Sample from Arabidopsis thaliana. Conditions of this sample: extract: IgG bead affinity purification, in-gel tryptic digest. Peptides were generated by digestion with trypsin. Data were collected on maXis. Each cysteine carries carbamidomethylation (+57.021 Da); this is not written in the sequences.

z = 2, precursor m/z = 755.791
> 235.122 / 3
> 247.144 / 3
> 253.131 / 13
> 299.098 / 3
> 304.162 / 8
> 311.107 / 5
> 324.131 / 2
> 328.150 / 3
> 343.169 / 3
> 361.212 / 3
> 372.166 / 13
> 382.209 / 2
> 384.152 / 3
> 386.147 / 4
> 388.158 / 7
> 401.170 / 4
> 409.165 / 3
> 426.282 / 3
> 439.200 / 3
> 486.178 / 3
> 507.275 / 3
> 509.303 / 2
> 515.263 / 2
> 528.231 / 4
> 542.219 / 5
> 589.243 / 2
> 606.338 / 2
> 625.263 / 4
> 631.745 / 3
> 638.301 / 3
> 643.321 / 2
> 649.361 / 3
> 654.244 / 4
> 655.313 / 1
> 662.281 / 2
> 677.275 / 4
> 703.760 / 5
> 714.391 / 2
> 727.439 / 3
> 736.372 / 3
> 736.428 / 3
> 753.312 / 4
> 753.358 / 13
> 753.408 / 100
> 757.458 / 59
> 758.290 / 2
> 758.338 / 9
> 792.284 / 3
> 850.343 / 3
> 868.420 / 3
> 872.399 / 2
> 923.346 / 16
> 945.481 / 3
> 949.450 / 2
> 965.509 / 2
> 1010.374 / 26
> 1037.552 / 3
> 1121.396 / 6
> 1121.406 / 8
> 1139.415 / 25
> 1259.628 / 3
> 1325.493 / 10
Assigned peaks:
- 304.162: y2 +ER
- 677.275: y5 +EED
- 923.346: y7 +MD
- 1010.374: y8 +S
- 1139.415: y9 +E
- 1325.493: y10 +W
- 372.166: b3 +NAW
- 1121.406: y9-18
- 654.244: y10-18(2+)
Proposed peptide: NAWESMDEEDER
Estimated confidence: very strong, 99%
Could also be: -
Share of listed intensity explained: 25%
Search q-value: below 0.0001
Observed mass: 1509.567 Da
Order taken from the database: N1-A2, M6-D7, E8-D10, E11-R12